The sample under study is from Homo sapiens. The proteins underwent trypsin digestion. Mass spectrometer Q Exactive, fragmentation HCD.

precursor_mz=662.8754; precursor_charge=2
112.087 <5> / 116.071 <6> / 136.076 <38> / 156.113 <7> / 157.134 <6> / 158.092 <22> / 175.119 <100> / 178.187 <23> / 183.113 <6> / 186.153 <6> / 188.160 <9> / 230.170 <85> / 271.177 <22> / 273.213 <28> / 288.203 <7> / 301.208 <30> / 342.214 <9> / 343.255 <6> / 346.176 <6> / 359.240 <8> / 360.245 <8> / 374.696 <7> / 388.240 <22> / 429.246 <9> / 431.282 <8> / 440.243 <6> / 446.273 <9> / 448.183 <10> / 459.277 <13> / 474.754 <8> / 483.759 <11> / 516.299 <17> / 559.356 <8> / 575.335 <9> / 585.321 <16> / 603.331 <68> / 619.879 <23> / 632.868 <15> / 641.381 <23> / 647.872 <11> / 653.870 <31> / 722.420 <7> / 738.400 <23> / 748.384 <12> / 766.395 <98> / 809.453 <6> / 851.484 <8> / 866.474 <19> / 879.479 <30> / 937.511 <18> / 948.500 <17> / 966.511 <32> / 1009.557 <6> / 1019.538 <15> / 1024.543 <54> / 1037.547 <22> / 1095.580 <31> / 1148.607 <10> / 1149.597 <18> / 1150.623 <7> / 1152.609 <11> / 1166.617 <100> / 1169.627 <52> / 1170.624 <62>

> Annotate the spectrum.
112.09	imm R-NH3
136.08	imm Y
158.09	y1-NH3
175.12	y1
230.17	cleaved tag
271.18	y2-NH3
273.21	a1
288.20	y2
301.21	b1
342.21	y3-NH3
359.24	y3
360.25	a2
388.24	b2
429.25	y4-NH3
431.28	a3
446.27	y4
459.28	b3
516.30	b4
559.36	y5
575.34	a5
585.32	b5-H2O
603.33	b5
653.87	p-H2O^2
722.42	y6
738.40	a6
748.38	b6-H2O
766.40	b6
809.45	y7
851.48	a7
866.47	y8
879.48	b7
937.51	y9
948.50	b8-H2O
966.51	b8
1009.56	a9
1019.54	b9-H2O
1024.54	y10
1037.55	b9
1150.62	b10

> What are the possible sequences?
(+229.16)-ASAGSYISALR [almost certain, 99%]

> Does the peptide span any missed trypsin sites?
It has none.

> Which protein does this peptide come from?
Proteasome subunit beta type-8 (PSMB8, P28062), residues 92 to 102.

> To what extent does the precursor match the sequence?
The mass error is +1.0 ppm, as the calculated m/z is 662.8748.